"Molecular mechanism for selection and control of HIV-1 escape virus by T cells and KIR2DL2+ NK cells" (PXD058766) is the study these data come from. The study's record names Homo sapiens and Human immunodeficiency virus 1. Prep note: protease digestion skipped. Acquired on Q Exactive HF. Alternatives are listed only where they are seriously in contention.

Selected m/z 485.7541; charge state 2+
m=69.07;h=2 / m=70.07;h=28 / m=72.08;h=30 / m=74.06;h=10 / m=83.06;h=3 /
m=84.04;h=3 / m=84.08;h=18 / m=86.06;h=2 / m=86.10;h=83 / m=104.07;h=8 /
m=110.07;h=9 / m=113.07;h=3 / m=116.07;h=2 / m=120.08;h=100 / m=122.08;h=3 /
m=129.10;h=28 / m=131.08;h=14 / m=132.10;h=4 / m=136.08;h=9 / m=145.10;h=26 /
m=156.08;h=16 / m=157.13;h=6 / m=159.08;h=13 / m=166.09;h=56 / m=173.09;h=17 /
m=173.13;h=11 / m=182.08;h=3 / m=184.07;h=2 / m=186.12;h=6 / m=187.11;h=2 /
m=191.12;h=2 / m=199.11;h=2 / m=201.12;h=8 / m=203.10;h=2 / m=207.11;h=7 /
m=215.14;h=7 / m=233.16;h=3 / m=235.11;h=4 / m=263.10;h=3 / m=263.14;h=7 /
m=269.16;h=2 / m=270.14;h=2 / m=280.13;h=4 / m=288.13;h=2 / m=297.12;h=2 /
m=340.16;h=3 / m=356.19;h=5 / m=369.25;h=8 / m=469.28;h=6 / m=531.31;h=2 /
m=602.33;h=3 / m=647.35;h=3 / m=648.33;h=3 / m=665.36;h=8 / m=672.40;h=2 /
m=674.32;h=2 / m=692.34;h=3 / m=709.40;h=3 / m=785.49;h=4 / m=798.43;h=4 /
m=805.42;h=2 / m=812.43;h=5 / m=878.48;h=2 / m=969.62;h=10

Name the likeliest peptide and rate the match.
ASFGKSINF
Probability correct: 99%

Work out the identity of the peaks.
166.09 y1 | 280.13 y2 | 665.36 y6 | 812.43 y7 | 159.08 b2 | 805.42 b8 | 263.10 y2-17 | 647.35 y6-18 | 648.33 y6-17 | 288.13 b3-18 | 131.08 a2 | 173.13 int. SI-28 | 186.12 int. GK | 201.12 int. SI | 207.11 int. SF-28 | 235.11 int. SF | 84.08 Imm-K-17 | 86.10 Imm-L/I | 120.08 Imm-F

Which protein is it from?
Dihydrolipoyl dehydrogenase, mitochondrial (DLD, P09622, Homo sapiens), residues 501 to 509.